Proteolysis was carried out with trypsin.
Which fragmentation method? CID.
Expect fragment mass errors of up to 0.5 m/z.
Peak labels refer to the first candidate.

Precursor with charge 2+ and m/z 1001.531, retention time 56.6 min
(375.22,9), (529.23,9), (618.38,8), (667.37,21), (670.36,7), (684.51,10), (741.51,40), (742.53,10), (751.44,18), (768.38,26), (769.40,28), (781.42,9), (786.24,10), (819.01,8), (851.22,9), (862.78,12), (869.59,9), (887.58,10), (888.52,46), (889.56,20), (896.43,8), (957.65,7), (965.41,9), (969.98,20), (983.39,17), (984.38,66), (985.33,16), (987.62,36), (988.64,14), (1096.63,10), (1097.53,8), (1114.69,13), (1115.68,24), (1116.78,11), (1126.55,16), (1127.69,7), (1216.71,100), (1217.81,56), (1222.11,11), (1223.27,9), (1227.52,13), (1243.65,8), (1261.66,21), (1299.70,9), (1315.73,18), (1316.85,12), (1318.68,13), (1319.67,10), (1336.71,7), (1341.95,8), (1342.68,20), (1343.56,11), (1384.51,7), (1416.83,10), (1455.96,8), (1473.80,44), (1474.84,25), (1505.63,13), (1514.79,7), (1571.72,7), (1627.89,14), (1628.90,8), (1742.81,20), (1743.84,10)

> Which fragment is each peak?
y3	375.22
b5	529.23
y6-NH3	667.37
b7-NH3	670.36
y6	684.51
y7	741.51
y7 M+1	742.53
b8-H2O	768.38
b8-NH3	769.40
y16 2+	851.22
b9	887.58
y8	888.52
y8 M+1	889.56
y9	987.62
y9 M+1	988.64
b11-H2O	1096.63
b11	1114.69
y10	1115.68
y10 M+1	1116.78
y11	1216.71
y11 M+1	1217.81
b12-H2O	1243.65
b12	1261.66
y12	1315.73
y12 M+1	1316.85
b13	1318.68
b13 M+1	1319.67
y13	1416.83
y14-H2O	1455.96
y14	1473.80
y14 M+1	1474.84
b15	1514.79
b16	1627.89
b16 M+1	1628.90
b17	1742.81
b17 M+1	1743.84

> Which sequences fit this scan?
ATENIGTVTQVM(ox)GPVLDIK
Conf.: near certain